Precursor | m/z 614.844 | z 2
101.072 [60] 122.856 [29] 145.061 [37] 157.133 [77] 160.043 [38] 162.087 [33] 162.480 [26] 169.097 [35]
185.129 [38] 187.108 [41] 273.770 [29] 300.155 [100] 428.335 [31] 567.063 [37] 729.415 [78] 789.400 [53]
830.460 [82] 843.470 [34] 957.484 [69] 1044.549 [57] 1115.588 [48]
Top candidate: IADVTPEVEKK
Confidence in the match: 99%
Could also be: none found
PTMs: none; Molecular formula: C54H93N13O19; Theoretical neutral mass: 1227.6711 Da; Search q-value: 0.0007; Species: Physcomitrium patens
Fragment annotation:
m/z 729.42: y6
m/z 830.46: y7
m/z 1044.55: y9
m/z 1115.59: y10
m/z 185.13: b2
m/z 300.16: b3
m/z 157.13: a2

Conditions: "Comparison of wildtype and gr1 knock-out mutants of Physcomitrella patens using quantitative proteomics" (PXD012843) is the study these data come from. The sample was sourced from Physcomitrium patens. Sample conditions: material: protonema; treatment: high light; time: 1 h; mixed genotypes: wild type background (plastid roGFP2 sensor line) and gr1 knockout. Digest: trypsin. The mass spectrometer used was Q Exactive, with HCD as the fragmentation method.